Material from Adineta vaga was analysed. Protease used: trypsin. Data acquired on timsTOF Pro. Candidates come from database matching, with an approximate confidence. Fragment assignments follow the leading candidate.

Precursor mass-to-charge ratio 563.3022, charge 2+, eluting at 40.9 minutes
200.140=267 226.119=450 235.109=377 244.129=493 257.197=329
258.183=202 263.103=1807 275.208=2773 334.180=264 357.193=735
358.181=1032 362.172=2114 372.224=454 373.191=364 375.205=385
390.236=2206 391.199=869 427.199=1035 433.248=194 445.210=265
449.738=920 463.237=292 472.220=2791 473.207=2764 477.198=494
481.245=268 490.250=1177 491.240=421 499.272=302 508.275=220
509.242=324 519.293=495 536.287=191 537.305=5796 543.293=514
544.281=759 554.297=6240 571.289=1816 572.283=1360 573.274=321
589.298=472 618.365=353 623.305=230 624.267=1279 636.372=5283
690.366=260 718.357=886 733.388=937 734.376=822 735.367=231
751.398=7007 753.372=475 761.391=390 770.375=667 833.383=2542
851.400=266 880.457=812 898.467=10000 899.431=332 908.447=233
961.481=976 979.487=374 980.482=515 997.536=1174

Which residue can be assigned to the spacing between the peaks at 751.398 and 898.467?
For a gap of 147.069, the match is phenylalanine (F), with residue mass 147.068.

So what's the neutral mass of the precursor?
It is 1124.590 Da, since (m/z − 1.00728) × 2 gives that value.

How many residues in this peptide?
Peptide length = 9 residues.

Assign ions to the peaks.
275.208 y2, 390.236 y3, 537.305 y4, 636.372 y5, 751.398 y6, 898.467 y7, 449.738 y7(2+), 997.536 y8, 499.272 y8(2+), 375.205 b3, 589.298 b5, 851.400 b7, 979.487 b8, 490.250 b8(2+), 257.197 y2-H2O, 258.183 y2-NH3, 372.224 y3-H2O, 519.293 y4-H2O, 618.365 y5-H2O, 733.388 y6-H2O, 734.376 y6-NH3, 880.457 y7-H2O, 357.193 b3-H2O, 358.181 b3-NH3, 472.220 b4-H2O, 473.207 b4-NH3, 571.289 b5-H2O, 718.357 b6-H2O, 833.383 b7-H2O, 961.481 b8-H2O, 481.245 b8-H2O(2+), 200.140 a2, 554.297 p-H2O(2+), 235.109 int FD-CO, 244.129 int DK, 263.103 int FD, 362.172 int VFD, 391.199 int FDK, 477.198 int DVFD, 509.242 int FDVF

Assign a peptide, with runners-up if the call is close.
{"QVFDVFDKK": "99%"}